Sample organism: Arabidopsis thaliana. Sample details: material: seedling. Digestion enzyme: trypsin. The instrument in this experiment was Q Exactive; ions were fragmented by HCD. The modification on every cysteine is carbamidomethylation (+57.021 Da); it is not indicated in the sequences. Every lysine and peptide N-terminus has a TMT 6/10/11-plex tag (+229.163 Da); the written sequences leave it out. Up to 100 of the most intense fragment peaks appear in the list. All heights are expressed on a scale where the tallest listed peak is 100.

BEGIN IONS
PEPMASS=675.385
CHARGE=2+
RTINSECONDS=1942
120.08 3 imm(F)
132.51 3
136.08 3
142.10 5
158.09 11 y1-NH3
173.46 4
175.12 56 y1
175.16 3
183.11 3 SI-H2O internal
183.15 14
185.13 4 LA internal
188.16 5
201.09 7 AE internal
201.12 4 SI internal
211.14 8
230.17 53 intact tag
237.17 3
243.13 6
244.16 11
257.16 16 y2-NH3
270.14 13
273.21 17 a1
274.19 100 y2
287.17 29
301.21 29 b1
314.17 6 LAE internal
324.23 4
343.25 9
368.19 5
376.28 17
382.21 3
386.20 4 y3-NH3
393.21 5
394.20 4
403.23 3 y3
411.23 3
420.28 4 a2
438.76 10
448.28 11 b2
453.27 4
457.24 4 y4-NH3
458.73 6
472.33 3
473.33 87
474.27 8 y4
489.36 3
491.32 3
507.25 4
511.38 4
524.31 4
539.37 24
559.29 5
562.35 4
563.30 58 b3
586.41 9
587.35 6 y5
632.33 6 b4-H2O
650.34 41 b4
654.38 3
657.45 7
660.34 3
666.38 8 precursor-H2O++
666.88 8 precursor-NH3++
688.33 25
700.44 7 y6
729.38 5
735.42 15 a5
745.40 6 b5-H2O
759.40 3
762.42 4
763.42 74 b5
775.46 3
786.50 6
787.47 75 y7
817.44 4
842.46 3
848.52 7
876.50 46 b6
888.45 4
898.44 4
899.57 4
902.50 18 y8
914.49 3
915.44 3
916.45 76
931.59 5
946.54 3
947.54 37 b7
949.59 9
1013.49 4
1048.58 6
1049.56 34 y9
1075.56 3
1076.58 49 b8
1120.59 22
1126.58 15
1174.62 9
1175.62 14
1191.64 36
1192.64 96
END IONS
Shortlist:
1. AFDSILAEVR, probability 99%
Modifications: only the fixed ones
Chemical formula: C58[13C]4H101N14[15N]O18
Calculated mass: 1348.7554 Da
Explained intensity: 54%
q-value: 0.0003
Stretches of unproven order: none
Looks chimeric with: EAEEVEPILEALPK, 3+, precursor 675.72. Ions: y1 376.28, y2 473.33, b3 559.29, y3 586.41, y4 657.45, b4 688.33, y6 899.57, b6 916.45, b7 1013.49, b8 1126.58